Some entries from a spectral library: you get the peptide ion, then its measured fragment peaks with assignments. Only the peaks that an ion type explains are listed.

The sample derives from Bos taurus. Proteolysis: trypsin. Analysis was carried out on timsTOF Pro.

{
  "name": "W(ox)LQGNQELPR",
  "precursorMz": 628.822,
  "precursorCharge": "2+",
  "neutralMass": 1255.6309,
  "mzs": [272.172,288.172,316.171,385.259,413.214,444.225,471.244,514.291,527.789,619.818,620.320,642.356,756.397,813.423,941.476,985.472,1054.557,1055.556],
  "intensities": [9,42,33,11,5,17,10,6,24,84,100,5,6,59,85,7,7,9],
  "ann": ["y2+","a2+","b2+","y3+","internal LQGN","b3+","y8++","y4+","y9++","parent-H2O++","parent-NH3++","y5+","y6+","y7+","y8+","b8+","y9+","y9+ isotope"]
}
Reliability: strong

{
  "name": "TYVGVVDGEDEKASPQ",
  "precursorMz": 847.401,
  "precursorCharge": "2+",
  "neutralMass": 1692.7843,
  "mzs": [244.130,331.163,492.282,520.278,619.342,665.813,715.345,774.360,791.396,838.394,838.885,960.420,1075.450],
  "intensities": [75,26,32,53,31,29,50,24,29,57,100,23,58],
  "ann": ["y2+","y3+","a5+","b5+","b6+","y13++","y14++","y7+","b8+","parent-H2O++","parent-NH3++","y9+","y10+"]
}
Reliability: very strong